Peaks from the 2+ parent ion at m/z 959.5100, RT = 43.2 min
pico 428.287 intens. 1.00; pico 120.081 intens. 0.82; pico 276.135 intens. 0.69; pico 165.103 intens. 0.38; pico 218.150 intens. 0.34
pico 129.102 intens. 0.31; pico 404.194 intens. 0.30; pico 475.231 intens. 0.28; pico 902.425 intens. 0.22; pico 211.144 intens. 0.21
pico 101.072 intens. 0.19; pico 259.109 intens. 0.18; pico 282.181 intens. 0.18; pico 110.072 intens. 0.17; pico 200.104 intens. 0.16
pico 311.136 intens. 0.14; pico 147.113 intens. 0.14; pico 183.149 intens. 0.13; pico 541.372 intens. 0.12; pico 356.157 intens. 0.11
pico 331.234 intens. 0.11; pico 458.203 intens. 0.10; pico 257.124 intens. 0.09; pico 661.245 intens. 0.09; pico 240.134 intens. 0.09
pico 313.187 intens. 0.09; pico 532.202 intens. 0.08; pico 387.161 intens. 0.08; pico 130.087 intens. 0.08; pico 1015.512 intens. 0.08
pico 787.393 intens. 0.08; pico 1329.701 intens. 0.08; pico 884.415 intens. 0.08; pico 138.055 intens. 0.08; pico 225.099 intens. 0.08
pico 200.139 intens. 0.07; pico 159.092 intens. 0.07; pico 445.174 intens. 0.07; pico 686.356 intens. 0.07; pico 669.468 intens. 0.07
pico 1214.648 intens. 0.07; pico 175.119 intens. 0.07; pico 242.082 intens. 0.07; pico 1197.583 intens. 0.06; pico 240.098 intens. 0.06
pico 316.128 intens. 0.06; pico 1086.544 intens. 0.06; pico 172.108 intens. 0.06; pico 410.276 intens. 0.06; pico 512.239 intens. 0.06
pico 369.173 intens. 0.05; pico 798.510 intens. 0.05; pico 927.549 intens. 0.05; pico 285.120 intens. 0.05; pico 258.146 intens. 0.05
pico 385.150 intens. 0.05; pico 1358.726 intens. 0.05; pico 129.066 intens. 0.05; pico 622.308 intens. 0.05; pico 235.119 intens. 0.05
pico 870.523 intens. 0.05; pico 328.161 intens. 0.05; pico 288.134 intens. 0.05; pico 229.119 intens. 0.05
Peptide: FQQAIDTWEEKIPLAK as its M+1 isotope
Confidence: 90%
Chemical formula: C89H137N21O26
Monoisotopic mass: 1916.0044 Da
Explained intensity: 72%
Cleavages seen: 12 of 15
From protein: Outer dynein arm-docking complex subunit 4 (ODAD4, Q96NG3)
Location: 376-391
Precursor neutral mass: 1917.005 Da (M+1 peak)
Ions assigned:
m/z 428.29: y4
m/z 120.08: imm(F)
m/z 276.14: b2
m/z 218.15: y2
m/z 129.10: y1-H2O
m/z 404.19: b3
m/z 475.23: b4
m/z 211.14: int. IP
m/z 101.07: imm(Q)
m/z 259.11: b2-NH3
m/z 282.18: int. PLA
m/z 200.10: int. QA
m/z 147.11: y1
m/z 183.15: int. IP-CO
m/z 541.37: y5
m/z 331.23: y3
m/z 458.20: b4-NH3
m/z 257.12: int. QQ
m/z 240.13: int. EK-H2O
m/z 313.19: int. QAI
m/z 532.20: int. DTWE
m/z 130.09: y1-NH3
m/z 1329.70: y11
m/z 200.14: y2-H2O
m/z 159.09: imm(W)
m/z 445.17: int. WEE
m/z 669.47: y6
m/z 316.13: int. WE
m/z 172.11: int. QA-CO
m/z 410.28: y4-H2O
m/z 798.51: y7
m/z 927.55: y8
m/z 258.15: int. EK
m/z 328.16: int. QQA
m/z 288.13: int. TW
m/z 229.12: int. ID

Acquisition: The sample was taken from Homo sapiens. Recorded for this sample: material: ejaculated spermatozoa. Proteins were proteolysed with trypsin. Method used for fragmentation: HCD.